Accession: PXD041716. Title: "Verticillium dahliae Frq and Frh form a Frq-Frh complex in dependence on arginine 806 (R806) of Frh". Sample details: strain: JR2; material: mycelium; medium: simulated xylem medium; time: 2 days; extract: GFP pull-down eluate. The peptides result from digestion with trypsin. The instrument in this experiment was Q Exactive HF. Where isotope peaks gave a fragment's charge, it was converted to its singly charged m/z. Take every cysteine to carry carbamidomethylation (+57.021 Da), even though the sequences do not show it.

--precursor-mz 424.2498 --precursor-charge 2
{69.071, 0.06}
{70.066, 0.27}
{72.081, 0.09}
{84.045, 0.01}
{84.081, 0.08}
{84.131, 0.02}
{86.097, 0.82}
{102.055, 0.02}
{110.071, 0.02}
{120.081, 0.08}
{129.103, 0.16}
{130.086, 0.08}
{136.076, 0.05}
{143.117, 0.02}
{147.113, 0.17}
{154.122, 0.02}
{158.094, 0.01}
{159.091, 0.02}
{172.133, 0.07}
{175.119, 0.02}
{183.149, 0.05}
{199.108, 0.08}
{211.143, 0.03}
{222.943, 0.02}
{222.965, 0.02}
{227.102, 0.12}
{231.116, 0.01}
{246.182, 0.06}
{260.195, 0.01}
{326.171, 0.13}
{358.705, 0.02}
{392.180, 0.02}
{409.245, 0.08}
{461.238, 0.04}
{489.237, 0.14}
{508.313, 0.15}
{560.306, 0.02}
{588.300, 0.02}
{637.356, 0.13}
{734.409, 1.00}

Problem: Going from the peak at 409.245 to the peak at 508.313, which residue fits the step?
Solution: The gap amounts to 99.068; the matching residue is valine (V) at residue mass 99.068.

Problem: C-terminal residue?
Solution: K, that is, lysine.

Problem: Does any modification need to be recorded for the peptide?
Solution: No, nothing to report.

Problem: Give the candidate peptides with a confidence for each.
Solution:
1. IPEVYVK: almost certain

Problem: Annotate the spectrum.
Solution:
- y6, 734.409
- L/I immonium, 86.097
- P immonium, 70.066
- y1, 147.113
- y1-H2O, 129.103
- y4, 508.313
- PEVY internal, 489.237
- PEV internal, 326.171
- y5, 637.356
- PE internal, 227.102
- V immonium, 72.081
- K-NH3 immonium, 84.081
- y1-NH3, 130.086
- PE-CO internal, 199.108
- y3, 409.245
- y2, 246.182
- Y immonium, 136.076
- a2, 183.149
- b2, 211.143
- EVY internal, 392.180
- y6-H2O++, 358.705
- E immonium, 102.055
- PEVYV internal, 588.300
- E-H2O immonium, 84.045

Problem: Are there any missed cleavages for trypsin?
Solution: It has none.

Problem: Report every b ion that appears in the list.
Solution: b2.

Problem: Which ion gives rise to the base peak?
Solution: The identity of the m/z 734.409 peak is y6: the last 6 residues (PEVYVK), charge 1+.